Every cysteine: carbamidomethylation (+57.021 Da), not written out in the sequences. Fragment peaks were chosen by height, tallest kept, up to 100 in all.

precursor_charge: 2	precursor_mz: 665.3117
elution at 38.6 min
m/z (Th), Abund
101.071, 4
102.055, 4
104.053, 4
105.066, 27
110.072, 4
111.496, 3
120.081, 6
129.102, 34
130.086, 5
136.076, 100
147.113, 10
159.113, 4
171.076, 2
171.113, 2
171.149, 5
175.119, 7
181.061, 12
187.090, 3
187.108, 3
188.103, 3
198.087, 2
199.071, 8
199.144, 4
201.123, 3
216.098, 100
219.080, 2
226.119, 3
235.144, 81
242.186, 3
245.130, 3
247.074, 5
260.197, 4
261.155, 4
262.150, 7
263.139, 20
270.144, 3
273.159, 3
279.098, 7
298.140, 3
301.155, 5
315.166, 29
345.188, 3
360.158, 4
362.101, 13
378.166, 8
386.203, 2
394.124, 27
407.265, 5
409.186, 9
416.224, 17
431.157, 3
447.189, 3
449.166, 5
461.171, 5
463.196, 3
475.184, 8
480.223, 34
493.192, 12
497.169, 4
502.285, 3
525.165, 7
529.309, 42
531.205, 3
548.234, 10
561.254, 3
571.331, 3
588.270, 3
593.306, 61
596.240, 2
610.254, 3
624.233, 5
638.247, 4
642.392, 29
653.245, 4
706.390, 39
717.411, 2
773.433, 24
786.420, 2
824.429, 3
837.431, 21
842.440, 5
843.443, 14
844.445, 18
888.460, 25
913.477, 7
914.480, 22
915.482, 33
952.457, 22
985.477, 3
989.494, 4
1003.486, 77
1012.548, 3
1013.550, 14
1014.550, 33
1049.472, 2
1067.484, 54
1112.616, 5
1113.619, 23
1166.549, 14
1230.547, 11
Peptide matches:
#1 VYDDMILAM(ox)SR [confident]
Mods: oxidation on M9 | Calculated monoisotopic mass: 1328.6105 Da | Cleavages seen: 10 of 10 | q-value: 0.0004 | Protein: Myomesin-2 (MYOM2, P54296) | Protein positions: 1219-1229 | Protein's organism: Homo sapiens | Measured neutral mass: 1328.609 Da
Labelled peaks: 136.076 [Imm-Y]; 235.144 [a2+]; 1003.486 [y9-CH4SO+]; 593.306 [y5+]; 1067.484 [y9+]; 529.309 [y5-CH4SO+]; 706.390 [y6+]; 480.223 [y4+]; 642.392 [y6-CH4SO+]; 394.124 [int YDD]; 888.460 [y8-CH4SO+]; 773.433 [y7-CH4SO+]; 952.457 [y8+]; 837.431 [y7+]; 263.139 [b2+]; 416.224 [y4-CH4SO+]; 1166.549 [y10-CH4SO+]; 362.101 [int DDM]; 493.192 [b4+]; 1230.547 [y10+]; 409.186 [y3+]; 378.166 [b3+]; 475.184 [b4-H2O+]; 525.165 [int YDDM]; 175.119 [y1+]; 262.150 [y2+]; 624.233 [b5+]; 104.053 [Imm-M]; 360.158 [b3-H2O+]; 463.196 [y4-NH3+]; 345.188 [y6-NH3++]; 245.130 [b2-H2O+]; 596.240 [a5+]; 1049.472 [y9-H2O+]
Probably mixed in: SQVVAGTNYFIK/2 at m/z 663.86, with 147.113 [y1+]; 216.098 [b2+]; 260.197 [y2+]; 315.166 [b3+]; 407.265 [y3+]; 842.440 [y7+]; 913.477 [y8+]; 1012.548 [y9+]

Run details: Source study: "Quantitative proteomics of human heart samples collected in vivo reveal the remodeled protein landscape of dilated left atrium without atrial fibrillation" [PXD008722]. Origin (species): Homo sapiens. Deep label-free proteomics of cardiac biopsies taken during mitral valve surgery from patients with mitral valve regurgitation and dilated left atrium but no atrial fibrillation, comparing right atrium, left atrium and left ventricle. These runs cover only right atrial biopsies from three individuals, each pre-fractionated into 12 high-pH fractions. The proteins underwent trypsin digestion. Mass spectrometer Q Exactive, fragmentation HCD.